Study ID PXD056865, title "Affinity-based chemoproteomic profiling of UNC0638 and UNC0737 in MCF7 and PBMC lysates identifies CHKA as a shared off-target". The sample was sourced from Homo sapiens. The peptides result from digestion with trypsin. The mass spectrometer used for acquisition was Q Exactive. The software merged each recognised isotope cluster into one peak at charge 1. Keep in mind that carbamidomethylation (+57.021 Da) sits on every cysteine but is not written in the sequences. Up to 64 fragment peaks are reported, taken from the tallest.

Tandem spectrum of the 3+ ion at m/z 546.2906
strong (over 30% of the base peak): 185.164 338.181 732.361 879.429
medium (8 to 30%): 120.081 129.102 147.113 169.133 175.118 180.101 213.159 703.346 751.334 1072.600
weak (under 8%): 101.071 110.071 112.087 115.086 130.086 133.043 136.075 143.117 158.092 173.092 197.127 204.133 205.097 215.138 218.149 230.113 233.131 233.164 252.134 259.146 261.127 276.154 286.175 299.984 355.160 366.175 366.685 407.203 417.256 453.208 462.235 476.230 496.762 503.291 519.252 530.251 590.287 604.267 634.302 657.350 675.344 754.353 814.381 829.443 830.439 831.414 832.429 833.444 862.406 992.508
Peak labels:
175.118	y1
732.361	b6
366.685	b6++
879.429	b7
992.508	b8
496.762	b8++
158.092	y1-NH3
862.406	b7-NH3
112.087	Imm-R-NH3
120.081	Imm-F
133.043	Imm-C(cam)
Shortlist: {"VKKCESFLPPEFR": "50%"}
Measured neutral mass: 1635.850 Da